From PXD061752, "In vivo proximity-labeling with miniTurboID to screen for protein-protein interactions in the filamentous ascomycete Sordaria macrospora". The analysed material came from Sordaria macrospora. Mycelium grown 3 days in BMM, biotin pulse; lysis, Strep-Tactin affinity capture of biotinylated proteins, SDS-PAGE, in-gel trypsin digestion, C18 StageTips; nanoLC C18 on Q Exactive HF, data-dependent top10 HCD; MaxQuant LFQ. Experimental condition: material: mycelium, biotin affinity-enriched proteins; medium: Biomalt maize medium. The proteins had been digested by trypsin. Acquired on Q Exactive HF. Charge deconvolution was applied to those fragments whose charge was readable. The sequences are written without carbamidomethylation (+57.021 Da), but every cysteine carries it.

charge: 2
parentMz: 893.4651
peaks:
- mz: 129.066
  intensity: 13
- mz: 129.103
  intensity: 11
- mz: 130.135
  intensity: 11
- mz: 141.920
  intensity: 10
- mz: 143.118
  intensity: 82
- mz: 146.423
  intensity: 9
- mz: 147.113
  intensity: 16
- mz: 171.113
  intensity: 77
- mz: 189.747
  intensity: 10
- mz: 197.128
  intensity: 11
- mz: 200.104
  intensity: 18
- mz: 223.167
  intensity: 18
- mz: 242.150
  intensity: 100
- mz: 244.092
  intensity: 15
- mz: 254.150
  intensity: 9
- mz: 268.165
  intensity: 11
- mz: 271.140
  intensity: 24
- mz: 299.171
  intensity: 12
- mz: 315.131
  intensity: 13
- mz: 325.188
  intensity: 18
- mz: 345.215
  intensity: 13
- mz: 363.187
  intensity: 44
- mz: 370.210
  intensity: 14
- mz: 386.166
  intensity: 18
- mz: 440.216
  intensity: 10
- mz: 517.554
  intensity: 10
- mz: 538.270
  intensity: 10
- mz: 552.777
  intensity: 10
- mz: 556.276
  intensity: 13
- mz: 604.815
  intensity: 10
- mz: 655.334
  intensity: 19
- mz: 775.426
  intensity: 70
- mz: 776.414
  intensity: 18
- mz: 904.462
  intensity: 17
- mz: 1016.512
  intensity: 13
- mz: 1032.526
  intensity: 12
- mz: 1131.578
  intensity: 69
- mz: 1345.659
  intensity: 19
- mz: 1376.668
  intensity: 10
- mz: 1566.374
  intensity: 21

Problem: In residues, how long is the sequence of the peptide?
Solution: It has 18 residues.

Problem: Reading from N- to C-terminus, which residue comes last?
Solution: Lysine (K)

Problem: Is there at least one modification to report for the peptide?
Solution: No, nothing to report.

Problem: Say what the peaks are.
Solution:
| m/z | ion |
|---|---|
| 129.066 | int. AG |
| 129.103 | y1-H2O |
| 143.118 | a2 |
| 147.113 | y1 |
| 171.113 | b2 |
| 200.104 | int. AAG |
| 242.150 | b3 |
| 244.092 | int. GAD |
| 271.140 | int. AAGA |
| 299.171 | int. VAAG |
| 315.131 | int. AGAD |
| 363.187 | y3 |
| 370.210 | b5 |
| 538.270 | b7-H2O |
| 556.276 | b7 |
| 655.334 | b8 |
| 775.426 | y7 |
| 904.462 | y8 |
| 1032.526 | y9 |
| 1131.578 | y10 |
| 1345.659 | y12 |

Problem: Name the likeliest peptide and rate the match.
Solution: {"AVAAGADVVQEPTTLTDK": 0.99}

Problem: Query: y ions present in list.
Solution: y1, y3, y7, y8, y9, y10 and y12.

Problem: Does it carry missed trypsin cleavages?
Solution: Missed cleavages: none.

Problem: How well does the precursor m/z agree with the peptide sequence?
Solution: Calculation gives m/z 893.4651, hence an error of 0.0 ppm.